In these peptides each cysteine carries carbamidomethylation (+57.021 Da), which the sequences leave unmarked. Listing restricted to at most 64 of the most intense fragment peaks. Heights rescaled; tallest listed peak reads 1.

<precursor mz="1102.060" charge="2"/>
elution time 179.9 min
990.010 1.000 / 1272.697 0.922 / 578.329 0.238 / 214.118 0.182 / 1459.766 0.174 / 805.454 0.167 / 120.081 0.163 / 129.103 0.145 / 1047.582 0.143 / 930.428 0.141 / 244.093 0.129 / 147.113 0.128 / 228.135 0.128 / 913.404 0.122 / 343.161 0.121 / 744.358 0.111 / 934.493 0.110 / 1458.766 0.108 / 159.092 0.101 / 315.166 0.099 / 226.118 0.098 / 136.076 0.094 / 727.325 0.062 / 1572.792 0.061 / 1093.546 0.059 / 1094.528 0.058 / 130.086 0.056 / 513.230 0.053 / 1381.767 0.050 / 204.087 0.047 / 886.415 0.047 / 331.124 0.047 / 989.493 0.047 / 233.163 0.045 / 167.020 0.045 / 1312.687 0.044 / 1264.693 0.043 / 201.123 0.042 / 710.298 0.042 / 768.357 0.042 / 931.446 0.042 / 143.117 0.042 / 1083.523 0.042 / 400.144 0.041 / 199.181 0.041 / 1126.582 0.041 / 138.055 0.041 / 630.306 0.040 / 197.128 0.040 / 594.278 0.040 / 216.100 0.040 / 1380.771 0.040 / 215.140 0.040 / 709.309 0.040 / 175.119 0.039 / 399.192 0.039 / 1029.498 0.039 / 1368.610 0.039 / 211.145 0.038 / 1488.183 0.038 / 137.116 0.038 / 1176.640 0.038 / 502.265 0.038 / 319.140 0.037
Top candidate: VNESSLNWPQLENIGNFIK at M+1
ID confidence: strong, 90%
Competing matches: -
Formula: C99H152N26O31
Theoretical neutral mass: 2201.1117 Da
Matched intensity: 61%
Bond coverage: 10 of 18
Protein match: Calponin-3 (CNN3, Q15417)
Position in protein: 73-91
Observed mass: 2202.105 Da (M+1 peak)
Order not shown by the fragments: V1-N2, S4-L6, P9-Q10, N13-I14, G15-I18
Ions assigned: 120.081 (F immonium), 129.103 (y1-H2O), 130.086 (y1-NH3), 147.113 (y1), 159.092 (W immonium), 201.123 (int(SL)), 214.118 (b2), 216.100 (int(NE-CO)), 226.118 (int(PQ)), 228.135 (int(LN)), 244.093 (int(NE)), 315.166 (a3), 319.140 (int(GNF)), 331.124 (int(NES)), 343.161 (b3), 578.329 (y5), 630.306 (b6), 727.325 (b7-NH3), 744.358 (b7), 805.454 (y7), 913.404 (b8-NH3), 930.428 (b8), 934.493 (y8), 1047.582 (y9), 1272.697 (y11), 1458.766 (y12), 1459.766 (y12+i), 1572.792 (y13)

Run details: Origin (species): Homo sapiens. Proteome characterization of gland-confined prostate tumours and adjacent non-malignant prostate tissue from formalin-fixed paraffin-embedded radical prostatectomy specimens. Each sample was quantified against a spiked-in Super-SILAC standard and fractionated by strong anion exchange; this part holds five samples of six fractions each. Recorded for this sample: material: prostate tissue, formalin-fixed paraffin-embedded; method: Super-SILAC spike-in standard, SAX fractionation, Q Exactive; extract: whole cell protein extract, FASP digest. The protease here was trypsin. Fragmentation by HCD.